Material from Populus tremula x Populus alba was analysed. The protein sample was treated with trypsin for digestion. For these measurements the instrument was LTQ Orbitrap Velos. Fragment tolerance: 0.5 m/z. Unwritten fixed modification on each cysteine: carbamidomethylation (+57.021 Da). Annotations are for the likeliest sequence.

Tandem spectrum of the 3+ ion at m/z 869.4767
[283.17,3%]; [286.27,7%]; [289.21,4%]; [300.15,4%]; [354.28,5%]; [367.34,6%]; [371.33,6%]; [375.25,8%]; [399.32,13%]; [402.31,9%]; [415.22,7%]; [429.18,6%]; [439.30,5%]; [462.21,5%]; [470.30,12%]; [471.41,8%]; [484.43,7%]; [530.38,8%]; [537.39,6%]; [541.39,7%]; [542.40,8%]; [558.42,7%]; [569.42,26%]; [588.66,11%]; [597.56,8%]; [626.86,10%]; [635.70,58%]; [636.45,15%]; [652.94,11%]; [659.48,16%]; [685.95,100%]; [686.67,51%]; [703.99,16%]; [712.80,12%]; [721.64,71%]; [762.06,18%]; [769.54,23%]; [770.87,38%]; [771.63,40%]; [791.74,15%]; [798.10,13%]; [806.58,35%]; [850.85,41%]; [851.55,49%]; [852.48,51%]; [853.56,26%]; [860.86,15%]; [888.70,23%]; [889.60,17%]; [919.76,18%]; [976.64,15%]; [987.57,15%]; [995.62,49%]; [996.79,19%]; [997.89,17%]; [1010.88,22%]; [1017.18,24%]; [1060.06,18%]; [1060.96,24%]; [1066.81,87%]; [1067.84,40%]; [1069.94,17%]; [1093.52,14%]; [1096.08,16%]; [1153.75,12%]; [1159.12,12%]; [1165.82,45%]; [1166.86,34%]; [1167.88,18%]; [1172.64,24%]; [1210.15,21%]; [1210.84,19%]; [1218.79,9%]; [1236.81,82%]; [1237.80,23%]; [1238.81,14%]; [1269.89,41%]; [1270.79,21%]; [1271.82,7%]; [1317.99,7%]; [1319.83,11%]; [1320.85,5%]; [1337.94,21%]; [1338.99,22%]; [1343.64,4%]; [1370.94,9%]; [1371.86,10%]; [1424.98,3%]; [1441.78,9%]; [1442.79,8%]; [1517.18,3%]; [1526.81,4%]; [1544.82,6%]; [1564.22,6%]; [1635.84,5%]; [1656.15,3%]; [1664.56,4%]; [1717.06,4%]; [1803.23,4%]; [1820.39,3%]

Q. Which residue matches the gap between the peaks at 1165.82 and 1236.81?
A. The residue mass of alanine (A) is 71.04, which matches the gap of 70.99.

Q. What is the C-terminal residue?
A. The residue is arginine (R).

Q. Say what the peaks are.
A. 286.27 = b3, 289.21 = y2, 371.33 = a4, 399.32 = b4, 402.31 = y3, 470.30 = b5, 530.38 = y4, 541.39 = a6, 558.42 = y9^2, 569.42 = b6, 635.70 = y11^2, 659.48 = y5, 685.95 = y12^2, 721.64 = y13^2, 762.06 = y14-H2O^2, 769.54 = b8, 770.87 = y14^2, 806.58 = y15^2, 888.70 = y7, 889.60 = y7 M+1, 919.76 = y17^2, 987.57 = y8, 995.62 = b10, 996.79 = b10 M+1, 1010.88 = y19-H2O^2, 1066.81 = b11, 1067.84 = b11 M+1, 1165.82 = b12, 1166.86 = b12 M+1, 1172.64 = y10, 1218.79 = y23^2 or b13-H2O, 1236.81 = b13, 1237.80 = b13 M+1, 1269.89 = y11, 1270.79 = y11 M+1, 1319.83 = b14-H2O, 1320.85 = b14-H2O M+1, 1337.94 = b14, 1338.99 = b14 M+1, 1370.94 = y12, 1371.86 = y12 M+1, 1441.78 = y13, 1442.79 = y13 M+1

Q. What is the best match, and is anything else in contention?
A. AVDLAVAELIAVATPGQVTQEQLNR
Assignment confidence: very high
Lower-ranked matches: none close

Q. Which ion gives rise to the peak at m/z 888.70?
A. Peak m/z 888.70 -> y7: the last 7 residues (TQEQLNR), charge 1+.

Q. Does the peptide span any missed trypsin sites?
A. The peptide contains none.

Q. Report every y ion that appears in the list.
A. y2, y3, y4, y5, y7, y8, y9, y10, y11, y12, y13, y14, y15 and y17.

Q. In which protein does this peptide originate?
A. Uncharacterized protein (D5086_001733, A0ACC4D0S2), residues 394 to 418; number of other genes with the same peptide: 1.